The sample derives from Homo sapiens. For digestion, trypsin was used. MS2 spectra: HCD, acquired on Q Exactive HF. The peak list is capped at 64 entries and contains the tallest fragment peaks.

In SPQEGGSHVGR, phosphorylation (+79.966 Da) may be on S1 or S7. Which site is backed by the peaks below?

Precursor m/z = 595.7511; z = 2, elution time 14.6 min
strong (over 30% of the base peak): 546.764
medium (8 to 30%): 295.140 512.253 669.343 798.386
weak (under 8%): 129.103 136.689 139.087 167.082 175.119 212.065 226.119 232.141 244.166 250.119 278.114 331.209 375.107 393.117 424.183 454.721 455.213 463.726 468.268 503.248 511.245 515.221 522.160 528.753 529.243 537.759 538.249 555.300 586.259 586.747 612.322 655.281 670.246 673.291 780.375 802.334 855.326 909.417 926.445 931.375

Supporting ion data: y10(2+) at 512.253, y7 at 669.343 and y8 at 798.386. Fit: S1, not S7. It sits on S1: S[Phospho]PQEGGSHVGR.

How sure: 0.99
Identified fragments: 167.082 = b2-H3PO4, 175.119 = y1, 226.119 = int. PQ, 232.141 = y2, 295.140 = b3-H3PO4, 331.209 = y3, 375.107 = b3-H2O, 393.117 = b3, 424.183 = b4-H3PO4, 454.721 = y9-H2O(2+), 455.213 = y9-NH3(2+), 463.726 = y9(2+), 468.268 = y4, 503.248 = y10-H2O(2+), 512.253 = y10(2+), 522.160 = b4, 546.764 = precursor-H3PO4(2+), 555.300 = y5, 586.747 = precursor-H2O(2+), 612.322 = y6, 669.343 = y7, 780.375 = y8-H2O, 798.386 = y8, 909.417 = y9-NH3, 926.445 = y9